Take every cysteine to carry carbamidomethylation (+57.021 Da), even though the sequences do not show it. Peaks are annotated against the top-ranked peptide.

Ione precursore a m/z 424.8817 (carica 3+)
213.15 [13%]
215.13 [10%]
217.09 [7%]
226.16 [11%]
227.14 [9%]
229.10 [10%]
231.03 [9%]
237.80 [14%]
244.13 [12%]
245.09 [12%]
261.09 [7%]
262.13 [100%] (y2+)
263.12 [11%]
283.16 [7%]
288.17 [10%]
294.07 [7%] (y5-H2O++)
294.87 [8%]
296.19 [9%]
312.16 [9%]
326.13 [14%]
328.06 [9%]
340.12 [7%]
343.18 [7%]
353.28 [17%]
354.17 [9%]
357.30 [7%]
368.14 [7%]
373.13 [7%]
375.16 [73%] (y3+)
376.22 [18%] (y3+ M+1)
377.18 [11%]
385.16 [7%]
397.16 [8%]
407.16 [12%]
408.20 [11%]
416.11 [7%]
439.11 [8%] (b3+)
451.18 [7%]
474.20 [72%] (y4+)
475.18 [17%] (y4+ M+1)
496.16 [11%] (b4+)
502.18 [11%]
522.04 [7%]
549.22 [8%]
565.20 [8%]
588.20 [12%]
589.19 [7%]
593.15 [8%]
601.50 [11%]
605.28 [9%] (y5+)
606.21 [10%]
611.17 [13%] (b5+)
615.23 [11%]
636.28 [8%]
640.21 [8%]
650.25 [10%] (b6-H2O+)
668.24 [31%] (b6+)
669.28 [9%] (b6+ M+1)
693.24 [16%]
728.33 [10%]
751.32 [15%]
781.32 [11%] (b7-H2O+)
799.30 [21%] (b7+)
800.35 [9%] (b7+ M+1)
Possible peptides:
1. KYFGDGMVIDK (confidence 99%)
Chemical formula: C58H89N13O17S
Monoisotopic mass: 1271.6220 Da
Mass error: +1.0 ppm
Matched intensity: 48%
Protein match: Oligopeptidase PepF (pepF, O31605)
Organism: Bacillus subtilis
Neutral mass: 1271.623 Da
Residues the ladder does not order: K1-F3, D10-K11

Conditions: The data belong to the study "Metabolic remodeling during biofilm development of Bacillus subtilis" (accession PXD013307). The material is from Bacillus subtilis subsp. subtilis NCIB 3610 = ATCC 6051 = DSM 10. The sample: strain: NCIB 3610; material: pellicle biofilm cells; time: 28 h. Digestion enzyme: trypsin. Fragmentation mode: HCD. Fragment tolerance: 0.5 m/z.